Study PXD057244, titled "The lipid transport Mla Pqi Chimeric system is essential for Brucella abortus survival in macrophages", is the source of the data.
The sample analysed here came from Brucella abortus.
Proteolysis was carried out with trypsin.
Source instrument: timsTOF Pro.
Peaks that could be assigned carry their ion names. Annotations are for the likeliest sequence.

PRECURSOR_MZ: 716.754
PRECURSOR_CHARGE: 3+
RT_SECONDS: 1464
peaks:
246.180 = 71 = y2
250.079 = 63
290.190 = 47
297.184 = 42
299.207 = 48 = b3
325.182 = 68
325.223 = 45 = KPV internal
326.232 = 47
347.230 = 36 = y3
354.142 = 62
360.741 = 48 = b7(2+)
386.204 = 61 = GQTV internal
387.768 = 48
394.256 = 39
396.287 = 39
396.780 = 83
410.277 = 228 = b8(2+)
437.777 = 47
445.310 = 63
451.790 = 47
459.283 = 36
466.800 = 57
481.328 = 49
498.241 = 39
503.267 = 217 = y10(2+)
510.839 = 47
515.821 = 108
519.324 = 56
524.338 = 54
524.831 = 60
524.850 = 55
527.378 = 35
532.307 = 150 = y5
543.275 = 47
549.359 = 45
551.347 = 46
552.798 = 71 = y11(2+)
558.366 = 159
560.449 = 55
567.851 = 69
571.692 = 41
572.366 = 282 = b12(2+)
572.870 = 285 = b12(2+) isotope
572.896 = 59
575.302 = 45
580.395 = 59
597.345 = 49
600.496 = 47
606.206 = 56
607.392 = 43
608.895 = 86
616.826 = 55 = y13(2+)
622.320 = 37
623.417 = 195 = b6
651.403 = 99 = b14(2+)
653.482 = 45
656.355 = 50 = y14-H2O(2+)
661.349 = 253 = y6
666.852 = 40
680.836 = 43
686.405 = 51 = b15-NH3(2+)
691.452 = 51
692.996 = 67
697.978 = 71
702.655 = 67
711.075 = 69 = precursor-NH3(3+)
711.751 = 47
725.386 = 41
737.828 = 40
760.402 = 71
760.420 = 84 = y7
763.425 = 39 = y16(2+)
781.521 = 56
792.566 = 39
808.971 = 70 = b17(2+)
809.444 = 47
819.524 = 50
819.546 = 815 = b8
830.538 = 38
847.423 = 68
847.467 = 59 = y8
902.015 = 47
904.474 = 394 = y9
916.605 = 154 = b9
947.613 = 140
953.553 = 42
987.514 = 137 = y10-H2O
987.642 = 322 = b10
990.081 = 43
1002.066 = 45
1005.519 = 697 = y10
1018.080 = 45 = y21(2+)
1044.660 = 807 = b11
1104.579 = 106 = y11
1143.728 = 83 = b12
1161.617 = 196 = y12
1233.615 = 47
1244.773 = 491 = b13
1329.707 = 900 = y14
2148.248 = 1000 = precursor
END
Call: IGKKPVPVPAGVTGSVEGQTVK
Chance of being right: 0.99
Modifications: none | Molecular formula: C96H166N26O29 | Matched intensity: 71% | Bonds covered: 16 of 21 | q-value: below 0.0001 | Protein: Large ribosomal subunit protein uL6 (rplF, Q57CS3) | Position in protein: 4-25 | Organism: Brucella abortus | Precursor neutral mass: 2147.240 Da | Residues whose order the peaks leave open: G2-K3, K4-V6, G18-Q19, V21-K22